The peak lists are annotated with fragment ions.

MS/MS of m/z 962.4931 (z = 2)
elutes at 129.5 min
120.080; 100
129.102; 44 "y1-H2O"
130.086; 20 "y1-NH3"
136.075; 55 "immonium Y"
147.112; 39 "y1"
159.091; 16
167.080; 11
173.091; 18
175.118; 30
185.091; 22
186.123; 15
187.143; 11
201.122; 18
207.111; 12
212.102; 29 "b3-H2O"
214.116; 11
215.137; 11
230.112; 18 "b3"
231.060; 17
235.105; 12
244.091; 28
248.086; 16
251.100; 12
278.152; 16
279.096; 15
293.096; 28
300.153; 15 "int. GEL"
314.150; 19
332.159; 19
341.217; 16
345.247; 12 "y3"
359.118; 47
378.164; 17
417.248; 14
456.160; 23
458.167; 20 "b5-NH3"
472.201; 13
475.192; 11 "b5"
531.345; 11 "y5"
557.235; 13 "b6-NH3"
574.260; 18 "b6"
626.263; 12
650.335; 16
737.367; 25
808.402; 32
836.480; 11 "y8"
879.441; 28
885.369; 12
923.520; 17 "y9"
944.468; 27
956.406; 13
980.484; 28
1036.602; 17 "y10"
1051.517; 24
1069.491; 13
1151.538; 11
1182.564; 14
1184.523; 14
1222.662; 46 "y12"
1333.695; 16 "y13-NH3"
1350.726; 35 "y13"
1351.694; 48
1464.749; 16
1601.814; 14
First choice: ASAMNVQGELSAYASVVVK
Match probability: 0.99
Mods: none
Molecular formula: C83H138N22O28S
Theoretical neutral mass: 1922.9772 Da
Precursor mass error: -2.9 ppm
Intensity explained: 32%
Bond coverage: 10 of 18

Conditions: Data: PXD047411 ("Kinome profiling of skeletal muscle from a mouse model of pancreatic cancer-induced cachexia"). This sample is of Mus musculus origin. Conditions of this sample: strain: C57BL/6J; material: quadriceps muscle; extract: multiplexed kinase inhibitor bead enrichment. Digestion of the proteins employed trypsin. Data were collected with HCD fragmentation on Q Exactive HF.